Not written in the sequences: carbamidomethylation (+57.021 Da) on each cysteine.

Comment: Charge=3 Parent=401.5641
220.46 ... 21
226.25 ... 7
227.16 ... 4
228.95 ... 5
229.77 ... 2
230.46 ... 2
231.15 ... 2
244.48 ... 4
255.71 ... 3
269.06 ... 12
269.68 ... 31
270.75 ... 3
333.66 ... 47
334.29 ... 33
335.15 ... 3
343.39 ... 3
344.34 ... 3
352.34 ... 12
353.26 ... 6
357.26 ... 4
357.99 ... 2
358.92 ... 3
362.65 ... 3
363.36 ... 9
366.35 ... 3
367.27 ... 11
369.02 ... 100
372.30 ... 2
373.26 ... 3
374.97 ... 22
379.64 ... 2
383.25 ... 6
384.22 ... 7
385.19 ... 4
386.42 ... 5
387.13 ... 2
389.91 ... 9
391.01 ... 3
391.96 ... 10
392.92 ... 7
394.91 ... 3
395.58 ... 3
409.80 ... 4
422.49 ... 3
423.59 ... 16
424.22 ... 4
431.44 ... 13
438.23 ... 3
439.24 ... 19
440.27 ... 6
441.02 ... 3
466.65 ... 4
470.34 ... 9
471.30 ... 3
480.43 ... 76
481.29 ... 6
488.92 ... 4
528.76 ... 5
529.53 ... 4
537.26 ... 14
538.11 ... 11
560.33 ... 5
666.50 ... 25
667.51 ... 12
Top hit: GRRS[Phospho]PVLLPK
Chance of being right: 0.90
Mods: phosphorylation on S4 | Calculated mass: 1201.6696 Da | Mass error: +0.7 ppm | Cleavages seen: 4 of 9 | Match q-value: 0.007 | Source protein: Protein bicaudal D homolog 2 (Bicd2, Q921C5) | Residues: 575-584 | Protein's organism: Mus musculus | Observed mass: 1201.670 Da | Order taken from the database: G1-S4, P5-V6, P9-K10
Annotated peaks: 357.26 (y3) | 470.34 (y4) | 666.50 (y6) | 333.66 (y6^2) | 537.26 (b4) | 367.27 (b6^2) | 423.59 (b7^2) | 480.43 (b8^2) | 352.34 (b3-H2O) | 439.24 (b4-H3PO4) | 220.46 (b4-H3PO4^2) | 374.97 (b7-H3PO4^2) | 431.44 (b8-H3PO4^2) | 269.06 (b4^2 or b5-H3PO4^2) | 369.02 (parent-H3PO4^3) | 440.27 (b4-H3PO4 isotope) | 471.30 (y4 isotope) | 667.51 (y6 isotope)

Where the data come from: The sample was prepared from Mus musculus. The sample: material: heart; extract: phosphopeptide enrichment (Fe-IMAC); method: LTQ Orbitrap Velos, CID ion trap MS/MS. Protease used: trypsin. Fragment ions were generated by CID. Fragments were measured at unit resolution, so match them within 0.5 m/z.